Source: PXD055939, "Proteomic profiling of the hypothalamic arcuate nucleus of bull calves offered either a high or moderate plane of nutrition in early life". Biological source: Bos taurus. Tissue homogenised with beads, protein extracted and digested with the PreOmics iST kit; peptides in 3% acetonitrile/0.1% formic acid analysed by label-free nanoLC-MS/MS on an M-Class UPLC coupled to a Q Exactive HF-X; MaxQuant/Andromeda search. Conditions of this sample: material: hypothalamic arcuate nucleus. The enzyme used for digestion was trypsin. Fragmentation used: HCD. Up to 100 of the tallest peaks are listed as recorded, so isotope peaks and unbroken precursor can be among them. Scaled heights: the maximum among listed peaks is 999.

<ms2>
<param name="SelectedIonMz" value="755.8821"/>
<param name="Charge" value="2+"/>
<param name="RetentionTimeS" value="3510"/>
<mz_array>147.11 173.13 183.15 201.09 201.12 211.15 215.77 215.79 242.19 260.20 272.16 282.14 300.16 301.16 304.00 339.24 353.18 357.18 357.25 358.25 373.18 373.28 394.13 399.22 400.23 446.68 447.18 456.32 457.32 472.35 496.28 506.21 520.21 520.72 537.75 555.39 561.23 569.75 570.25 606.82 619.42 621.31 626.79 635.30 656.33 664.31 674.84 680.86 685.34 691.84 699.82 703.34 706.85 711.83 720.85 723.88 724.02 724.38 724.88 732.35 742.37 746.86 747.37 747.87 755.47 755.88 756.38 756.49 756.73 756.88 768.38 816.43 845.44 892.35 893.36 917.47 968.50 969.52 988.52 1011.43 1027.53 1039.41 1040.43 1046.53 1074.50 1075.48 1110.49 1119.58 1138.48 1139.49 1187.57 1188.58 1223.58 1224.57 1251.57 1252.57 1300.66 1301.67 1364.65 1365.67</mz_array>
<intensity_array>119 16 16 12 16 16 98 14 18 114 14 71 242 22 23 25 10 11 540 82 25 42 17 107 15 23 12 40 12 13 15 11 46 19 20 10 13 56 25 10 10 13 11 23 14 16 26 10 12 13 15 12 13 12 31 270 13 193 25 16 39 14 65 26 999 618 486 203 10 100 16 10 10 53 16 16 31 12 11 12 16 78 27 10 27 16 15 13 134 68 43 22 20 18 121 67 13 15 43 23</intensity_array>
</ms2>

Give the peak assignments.
y1 147.11
y2-H2O 242.19
y2 260.20
b3 373.18
y3 373.28
b7^2 446.68
b7^2 13C 447.18
y4 472.35
y8^2 496.28
b9-NH3^2 561.23
b9^2 569.75
b9^2 13C 570.25
y5 619.42
p-CH4SO^2 723.88
p-CH4SO^2 13C 724.38
p-CH4SO^2 13C2 724.88
p-NH3^2 747.37
p-NH3^2 13C 747.87
p^2 755.88
p^2 13C 756.38
p^2 13C2 756.88
b7 892.35
b8 1039.41
b8 13C 1040.43
a9 1110.49
b9 1138.48
b9 13C 1139.49
b10-CH4SO 1187.57
b10-CH4SO 13C 1188.58
a10 1223.58
b10 1251.57
b10 13C 1252.57
b11-CH4SO 1300.66
b11 1364.65
b11 13C 1365.67

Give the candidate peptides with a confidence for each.
RTDM(ox)ENEFVIIK
Reliability: high